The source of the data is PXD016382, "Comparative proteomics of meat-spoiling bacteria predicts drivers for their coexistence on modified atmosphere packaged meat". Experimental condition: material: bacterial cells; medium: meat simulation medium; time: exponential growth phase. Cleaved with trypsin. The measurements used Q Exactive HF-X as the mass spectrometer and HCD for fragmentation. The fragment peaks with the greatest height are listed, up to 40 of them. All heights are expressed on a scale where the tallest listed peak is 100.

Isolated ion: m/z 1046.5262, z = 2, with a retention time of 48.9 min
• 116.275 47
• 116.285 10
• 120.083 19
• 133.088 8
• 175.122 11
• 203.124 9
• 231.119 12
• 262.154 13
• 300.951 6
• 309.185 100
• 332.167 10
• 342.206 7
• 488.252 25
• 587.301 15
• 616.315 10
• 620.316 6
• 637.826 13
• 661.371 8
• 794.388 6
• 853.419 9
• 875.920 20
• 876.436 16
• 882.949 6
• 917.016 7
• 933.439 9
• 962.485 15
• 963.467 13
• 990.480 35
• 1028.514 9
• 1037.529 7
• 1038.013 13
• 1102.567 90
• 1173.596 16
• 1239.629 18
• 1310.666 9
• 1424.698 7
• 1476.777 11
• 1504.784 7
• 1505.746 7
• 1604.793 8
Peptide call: LLDYYNAHPEFIQPESR
ID confidence: 0.99
PTMs: none; Intensity explained: 49%; Bonds covered: 11 of 16; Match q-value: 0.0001; Source protein: Methionine--tRNA ligase (metG, A0AAW9JS14); Protein's organism: Carnobacterium maltaromaticum; Residues the ladder does not order: P9-I12, P14-E15
Matched peaks: 120.08 [imm F]; 175.12 [y1]; 262.15 [y2]; 342.21 [b3]; 488.25 [y4]; 616.32 [y5]; 620.32 [y10(2+)]; 794.39 [y13(2+)]; 853.42 [b7]; 875.92 [y14(2+)]; 933.44 [y15(2+)]; 962.49 [a8]; 990.48 [b8]; 1038.01 [parent-NH3(2+)]; 1102.57 [y9]; 1239.63 [y10]; 1310.67 [y11]; 1424.70 [y12]; 1604.79 [b13]